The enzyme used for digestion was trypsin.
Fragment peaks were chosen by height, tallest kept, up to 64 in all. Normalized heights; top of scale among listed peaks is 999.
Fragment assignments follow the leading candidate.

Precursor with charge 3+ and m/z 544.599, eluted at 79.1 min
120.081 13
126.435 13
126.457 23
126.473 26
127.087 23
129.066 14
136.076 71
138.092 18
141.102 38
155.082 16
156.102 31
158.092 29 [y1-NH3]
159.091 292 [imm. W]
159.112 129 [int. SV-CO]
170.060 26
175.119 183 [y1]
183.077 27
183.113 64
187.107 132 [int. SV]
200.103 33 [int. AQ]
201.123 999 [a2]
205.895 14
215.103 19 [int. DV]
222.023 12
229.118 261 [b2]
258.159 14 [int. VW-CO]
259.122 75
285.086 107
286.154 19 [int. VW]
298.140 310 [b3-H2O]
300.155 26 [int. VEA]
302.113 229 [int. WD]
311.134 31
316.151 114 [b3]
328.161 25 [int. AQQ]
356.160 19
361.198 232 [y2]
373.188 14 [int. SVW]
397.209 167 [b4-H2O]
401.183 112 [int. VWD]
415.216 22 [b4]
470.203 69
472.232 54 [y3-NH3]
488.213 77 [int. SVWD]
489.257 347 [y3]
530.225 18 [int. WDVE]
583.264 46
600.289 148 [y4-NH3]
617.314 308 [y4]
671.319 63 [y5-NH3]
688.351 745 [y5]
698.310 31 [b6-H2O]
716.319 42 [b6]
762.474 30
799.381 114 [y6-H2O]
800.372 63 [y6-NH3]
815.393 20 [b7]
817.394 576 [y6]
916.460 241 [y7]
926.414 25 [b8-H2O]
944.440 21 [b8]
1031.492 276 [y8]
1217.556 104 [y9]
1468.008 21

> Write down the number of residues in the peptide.
13 residues in total.

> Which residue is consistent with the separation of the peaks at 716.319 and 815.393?
The difference is 99.074, which corresponds to valine (V), residue mass 99.068.

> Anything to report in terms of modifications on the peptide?
No.

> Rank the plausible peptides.
DLSVWDVEAQQWR
Probability correct: 99%